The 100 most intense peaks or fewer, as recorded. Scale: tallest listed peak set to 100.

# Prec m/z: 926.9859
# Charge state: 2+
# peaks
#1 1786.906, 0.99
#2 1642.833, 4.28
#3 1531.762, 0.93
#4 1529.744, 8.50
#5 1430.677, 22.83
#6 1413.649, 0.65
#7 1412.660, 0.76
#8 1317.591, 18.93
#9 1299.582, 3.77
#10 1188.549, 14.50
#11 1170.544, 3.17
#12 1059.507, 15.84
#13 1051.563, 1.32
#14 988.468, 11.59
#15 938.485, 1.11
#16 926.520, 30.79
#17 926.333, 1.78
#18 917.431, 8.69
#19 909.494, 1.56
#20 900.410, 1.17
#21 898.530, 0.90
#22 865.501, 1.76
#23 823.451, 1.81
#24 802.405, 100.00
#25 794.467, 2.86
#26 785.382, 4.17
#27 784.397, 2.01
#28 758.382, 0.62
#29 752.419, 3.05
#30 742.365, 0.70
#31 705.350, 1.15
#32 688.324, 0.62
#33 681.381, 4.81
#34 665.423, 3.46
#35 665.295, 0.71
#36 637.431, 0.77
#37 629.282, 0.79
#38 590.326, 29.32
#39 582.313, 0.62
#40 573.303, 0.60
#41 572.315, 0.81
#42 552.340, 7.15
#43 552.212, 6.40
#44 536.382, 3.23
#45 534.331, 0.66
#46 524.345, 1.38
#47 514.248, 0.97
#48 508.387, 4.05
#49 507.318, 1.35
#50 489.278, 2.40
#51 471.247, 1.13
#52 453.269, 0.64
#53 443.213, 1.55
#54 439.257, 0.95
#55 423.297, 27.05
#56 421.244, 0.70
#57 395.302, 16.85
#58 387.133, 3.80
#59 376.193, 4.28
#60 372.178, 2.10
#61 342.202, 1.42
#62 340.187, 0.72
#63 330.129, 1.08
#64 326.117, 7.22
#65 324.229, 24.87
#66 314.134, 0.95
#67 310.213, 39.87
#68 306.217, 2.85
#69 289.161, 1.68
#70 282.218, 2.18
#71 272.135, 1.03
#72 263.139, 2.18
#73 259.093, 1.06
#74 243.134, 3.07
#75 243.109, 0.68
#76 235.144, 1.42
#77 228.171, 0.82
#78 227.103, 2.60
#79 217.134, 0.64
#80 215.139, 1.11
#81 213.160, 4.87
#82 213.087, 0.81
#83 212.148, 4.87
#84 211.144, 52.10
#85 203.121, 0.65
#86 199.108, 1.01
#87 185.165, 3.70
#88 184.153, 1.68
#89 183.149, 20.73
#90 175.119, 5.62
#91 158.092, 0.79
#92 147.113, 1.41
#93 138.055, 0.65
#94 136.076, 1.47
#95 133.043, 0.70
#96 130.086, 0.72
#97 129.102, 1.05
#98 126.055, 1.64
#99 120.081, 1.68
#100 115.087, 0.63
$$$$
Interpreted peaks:
| m/z | ion |
|---|---|
| 175.119 | y1 +R |
| 289.161 | y2 +N |
| 376.193 | y3 +S |
| 489.278 | y4 +L |
| 590.326 | y5 +T |
| 705.350 | y6 +D |
| 802.405 | y7 +P |
| 917.431 | y8 +D |
| 988.468 | y9 +A |
| 1059.507 | y10 +A |
| 1188.549 | y11 +E |
| 1317.591 | y12 +E |
| 1430.677 | y13 +L |
| 1529.744 | y14 +V |
| 1642.833 | y15 +L |
| 211.144 | b2 +IP |
| 324.229 | b3 +L |
| 423.297 | b4 +V |
| 536.382 | b5 +L |
| 665.423 | b6 +E |
| 794.467 | b7 +E |
| 865.501 | b8 +A |
| 1051.563 | b10 +AD |
| 158.092 | y1-17 |
| 272.135 | y2-17 |
| 572.315 | y5-18 |
| 573.303 | y5-17 |
| 688.324 | y6-17 |
| 784.397 | y7-18 |
| 785.382 | y7-17 |
| 900.410 | y8-17 |
| 1170.544 | y11-18 |
| 1299.582 | y12-18 |
| 1412.660 | y13-18 |
| 306.217 | b3-18 |
| 183.149 | a2 |
| 395.302 | a4 |
| 508.387 | a5 |
| 637.431 | a6 |
| 185.165 | int LV-28 |
| 213.087 | int DP |
| 213.160 | int LV |
| 215.139 | int TL |
| 243.134 | int LE |
| 259.093 | int EE |
| 310.213 | int PLV |
| 314.134 | int PDT |
| 330.129 | int EEA |
| 342.202 | int VLE |
| 372.178 | int LEE |
| 443.213 | int LEEA |
| 471.247 | int VLEE |
| 514.248 | int PDTLS |
| 552.340 | int PLVLE |
| 681.381 | int PLVLEE |
| 184.153 | a2 M+1 |
| 212.148 | b2 M+1 |
Proposed peptide: IPLVLEEAADPDTLSNR 0.99
Modified residues: none | Formula: C80H133N21O29 | Calculated monoisotopic mass: 1851.9578 Da | Precursor error: -0.3 ppm | Explained intensity: 85% | Bonds covered: 15 of 16 | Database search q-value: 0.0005 | Observed mass: 1851.957 Da

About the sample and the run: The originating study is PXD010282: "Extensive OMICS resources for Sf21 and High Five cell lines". Species listed for the study: Spodoptera frugiperda and Trichoplusia ni. Conditions of this sample: strain: Sf21; material: cells; extract: tryptic peptides, high pH reversed-phase prefractionated; method: MaxQuant Andromeda peak list, HCD FTMS. For digestion, trypsin was used. These are deconvoluted peaks, so an ion of higher charge, the precursor included, can appear at its 1+ m/z.